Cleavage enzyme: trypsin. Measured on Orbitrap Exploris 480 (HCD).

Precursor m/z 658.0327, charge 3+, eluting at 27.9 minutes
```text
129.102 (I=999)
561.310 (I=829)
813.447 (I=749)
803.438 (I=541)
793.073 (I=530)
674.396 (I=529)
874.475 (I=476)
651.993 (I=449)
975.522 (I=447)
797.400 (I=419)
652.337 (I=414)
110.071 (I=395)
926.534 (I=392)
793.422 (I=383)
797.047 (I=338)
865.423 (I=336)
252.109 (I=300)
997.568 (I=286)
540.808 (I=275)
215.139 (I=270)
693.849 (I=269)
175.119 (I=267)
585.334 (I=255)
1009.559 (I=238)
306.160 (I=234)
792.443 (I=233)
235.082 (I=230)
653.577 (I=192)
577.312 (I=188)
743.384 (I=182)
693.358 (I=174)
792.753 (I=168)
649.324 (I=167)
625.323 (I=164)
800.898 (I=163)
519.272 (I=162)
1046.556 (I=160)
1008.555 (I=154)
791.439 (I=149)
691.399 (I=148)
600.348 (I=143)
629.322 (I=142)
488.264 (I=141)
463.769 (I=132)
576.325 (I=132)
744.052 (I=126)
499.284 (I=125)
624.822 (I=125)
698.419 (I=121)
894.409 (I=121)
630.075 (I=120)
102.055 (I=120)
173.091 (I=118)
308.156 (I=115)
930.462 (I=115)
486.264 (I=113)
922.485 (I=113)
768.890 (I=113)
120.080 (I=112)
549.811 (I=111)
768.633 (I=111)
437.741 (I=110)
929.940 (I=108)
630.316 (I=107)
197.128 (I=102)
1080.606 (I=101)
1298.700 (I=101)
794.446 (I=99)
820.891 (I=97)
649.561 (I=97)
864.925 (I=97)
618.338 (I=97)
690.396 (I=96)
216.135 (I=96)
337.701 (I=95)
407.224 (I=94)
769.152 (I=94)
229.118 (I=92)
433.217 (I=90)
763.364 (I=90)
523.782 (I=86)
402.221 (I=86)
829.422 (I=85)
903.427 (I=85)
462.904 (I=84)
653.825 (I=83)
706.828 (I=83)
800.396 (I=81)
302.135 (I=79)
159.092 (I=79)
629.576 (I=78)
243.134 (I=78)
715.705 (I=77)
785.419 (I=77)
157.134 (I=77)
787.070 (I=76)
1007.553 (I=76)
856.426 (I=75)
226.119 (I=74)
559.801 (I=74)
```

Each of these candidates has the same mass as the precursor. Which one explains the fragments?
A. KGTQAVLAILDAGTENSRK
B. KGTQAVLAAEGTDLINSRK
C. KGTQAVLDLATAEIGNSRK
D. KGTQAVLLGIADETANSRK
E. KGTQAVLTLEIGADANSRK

C, i.e. KGTQAVLDLATAEIGNSRK.

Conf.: near certain, 99%
Matched peaks: 129.102 (y1-H2O) | 561.310 (y5) | 813.447 (b8) | 803.438 (y7) | 674.396 (y6) | 874.475 (y8) | 975.522 (y9) | 926.534 (b9) | 997.568 (b10) | 540.808 (b11-H2O^2) | 585.334 (b6) | 1046.556 (y10) | 629.322 (y12-NH3^2) | 488.264 (y9^2) | 463.769 (b9^2) | 576.325 (b12-H2O^2) | 499.284 (b10^2) | 698.419 (b7) | 102.055 (imm. E) | 486.264 (b5) | 549.811 (b11^2) | 437.741 (y8^2) | 1080.606 (b11-H2O) | 1298.700 (b13) | 337.701 (y6^2) | 407.224 (b8^2) | 523.782 (y10^2) | 402.221 (y7^2) | 302.135 (TAE internal) | 785.419 (y7-H2O)